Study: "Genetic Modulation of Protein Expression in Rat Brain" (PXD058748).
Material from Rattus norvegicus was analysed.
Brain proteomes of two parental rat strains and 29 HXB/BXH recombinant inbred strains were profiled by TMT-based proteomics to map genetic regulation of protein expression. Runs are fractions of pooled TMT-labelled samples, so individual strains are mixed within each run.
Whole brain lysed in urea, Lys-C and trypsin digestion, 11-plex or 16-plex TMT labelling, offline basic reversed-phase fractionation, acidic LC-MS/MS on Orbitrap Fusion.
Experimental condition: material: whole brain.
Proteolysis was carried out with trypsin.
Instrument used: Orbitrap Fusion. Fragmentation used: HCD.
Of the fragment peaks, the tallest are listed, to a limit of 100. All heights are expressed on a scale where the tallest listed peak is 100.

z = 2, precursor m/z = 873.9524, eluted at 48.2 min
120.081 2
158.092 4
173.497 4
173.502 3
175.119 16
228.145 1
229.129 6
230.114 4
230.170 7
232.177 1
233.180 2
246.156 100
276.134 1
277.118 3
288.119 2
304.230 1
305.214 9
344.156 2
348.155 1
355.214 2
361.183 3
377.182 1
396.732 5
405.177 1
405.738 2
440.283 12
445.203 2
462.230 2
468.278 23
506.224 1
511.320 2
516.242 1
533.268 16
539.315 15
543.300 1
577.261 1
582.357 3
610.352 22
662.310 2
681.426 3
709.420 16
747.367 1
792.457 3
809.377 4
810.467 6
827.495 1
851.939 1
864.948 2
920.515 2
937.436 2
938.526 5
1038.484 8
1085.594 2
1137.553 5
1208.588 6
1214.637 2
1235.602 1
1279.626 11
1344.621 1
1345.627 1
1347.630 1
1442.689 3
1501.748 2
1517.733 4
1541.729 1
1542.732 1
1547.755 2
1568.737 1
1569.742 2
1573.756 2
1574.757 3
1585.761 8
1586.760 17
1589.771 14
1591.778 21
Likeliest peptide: [+304.2071]-YAAVTQFEATDAR
Probability: 99%
Mods: a TMTpro tag on the N-terminus; Formula: C71[13C]7H120N18[15N]2O25; Calculated monoisotopic mass: 1745.8909 Da; Error: -0.4 ppm; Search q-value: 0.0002; Species: Rattus norvegicus; Precursor neutral mass: 1745.890 Da; Order not fixed by the main ion series: none
Peak annotations:
immonium F	120.081
y1-NH3	158.092
y1	175.119
y2-H2O	228.145
y2-NH3	229.129
int. TQ	230.114
y2	246.156
int. QF	276.134
int. FE	277.118
int. ATD	288.119
intact tag	305.214
y3-NH3	344.156
int. FEA	348.155
y3	361.183
int. TQF	377.182
int. QFE	405.177
a1	440.283
y4-NH3	445.203
y4	462.230
b1	468.278
int. TQFE	506.224
a2	511.320
y5-NH3	516.242
y5	533.268
b2	539.315
a3	582.357
b3	610.352
y6	662.310
a4	681.426
b4	709.420
b5-H2O	792.457
y7	809.377
b5	810.467
prec-H2O(2+)	864.948
b6-H2O	920.515
y8	937.436
b6	938.526
y9	1038.484
b7	1085.594
y10	1137.553
y11	1208.588
b8	1214.637
y12	1279.626
b11	1501.748